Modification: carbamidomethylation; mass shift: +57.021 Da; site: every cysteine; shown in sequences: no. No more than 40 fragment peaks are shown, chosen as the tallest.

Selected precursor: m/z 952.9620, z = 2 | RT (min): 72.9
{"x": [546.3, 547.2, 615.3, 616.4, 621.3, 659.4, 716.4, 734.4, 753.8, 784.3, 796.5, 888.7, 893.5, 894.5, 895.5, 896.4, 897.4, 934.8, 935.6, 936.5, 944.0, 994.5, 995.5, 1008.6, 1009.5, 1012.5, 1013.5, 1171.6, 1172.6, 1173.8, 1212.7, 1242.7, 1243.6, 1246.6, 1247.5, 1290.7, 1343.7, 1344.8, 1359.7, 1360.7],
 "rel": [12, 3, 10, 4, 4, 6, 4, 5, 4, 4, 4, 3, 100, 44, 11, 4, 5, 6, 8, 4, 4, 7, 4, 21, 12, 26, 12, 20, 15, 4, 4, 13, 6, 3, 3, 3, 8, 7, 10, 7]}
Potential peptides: {"LGIDYTAYDPHIQENR": "secure, 99%"}
Modifications: none; Elemental formula: C84H125N23O28; Monoisotopic mass: 1903.9064 Da; Share of listed intensity explained: 83%; Bonds covered: 9 of 15; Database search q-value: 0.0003; Source protein: UDP-N-acetyl-D-mannosaminuronic acid dehydrogenase (HNR31_001327, A0A7V9Z5R6); Residues: 338-353; Protein's organism: Thermaerobacillus caldiproteolyticus
Ions assigned: y4 at 546.3, y4 isotope at 547.2, y5 at 659.4, b7-H2O at 716.4, b7 at 734.4, y12++ at 753.8, y6 at 796.5, y7 at 893.5, y7 isotope at 894.5, b8 at 897.4, parent-H2O++ at 944.0, b9-H2O at 994.5, y8 at 1008.6, y8 isotope at 1009.5, b9 at 1012.5, b9 isotope at 1013.5, y9 at 1171.6, y9 isotope at 1172.6, y10 at 1242.7, y10 isotope at 1243.6, b11 at 1246.6, b11 isotope at 1247.5, y11 at 1343.7, y11 isotope at 1344.8, b12 at 1359.7, b12 isotope at 1360.7

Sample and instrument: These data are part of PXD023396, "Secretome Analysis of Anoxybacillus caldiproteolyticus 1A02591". organism=Thermaerobacillus caldiproteolyticus. Sample details: strain: 1A02591; material: culture supernatant (secretome); medium: casein medium (0.3% casein, 0.2% yeast extract, artificial seawater, pH 7.5); time: 12 h growth at 55°C; extract: TCA/acetone precipitated proteins, trypsin digest; genome: JAEILW000000000. Enzyme used for proteolysis: trypsin. For these measurements the instrument was LTQ Orbitrap Elite and fragmentation was done by CID. The fragment scans are low resolution (about ±0.5 m/z).